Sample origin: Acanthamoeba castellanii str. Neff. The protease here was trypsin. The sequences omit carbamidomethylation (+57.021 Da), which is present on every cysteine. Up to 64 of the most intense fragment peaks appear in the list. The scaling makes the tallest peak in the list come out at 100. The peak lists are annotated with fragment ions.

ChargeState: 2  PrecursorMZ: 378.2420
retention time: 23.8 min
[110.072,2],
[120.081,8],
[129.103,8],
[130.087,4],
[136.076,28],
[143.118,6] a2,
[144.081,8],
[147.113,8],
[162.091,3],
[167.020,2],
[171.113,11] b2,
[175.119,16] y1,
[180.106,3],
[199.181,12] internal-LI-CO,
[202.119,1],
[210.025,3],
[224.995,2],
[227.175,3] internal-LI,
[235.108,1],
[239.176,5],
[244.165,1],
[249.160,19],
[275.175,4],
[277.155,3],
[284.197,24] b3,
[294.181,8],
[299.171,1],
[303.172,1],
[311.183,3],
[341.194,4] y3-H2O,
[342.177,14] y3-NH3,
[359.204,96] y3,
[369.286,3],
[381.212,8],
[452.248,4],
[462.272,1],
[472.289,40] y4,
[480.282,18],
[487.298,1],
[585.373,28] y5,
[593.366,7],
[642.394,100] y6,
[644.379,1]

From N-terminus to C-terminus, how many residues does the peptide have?
Its length is 7 residues.

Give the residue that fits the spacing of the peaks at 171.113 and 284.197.
The distance between the peaks is 113.084, which fits the residue mass of leucine or isoleucine (L/I), 113.084.

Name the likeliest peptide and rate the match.
LGLIPSR 0.99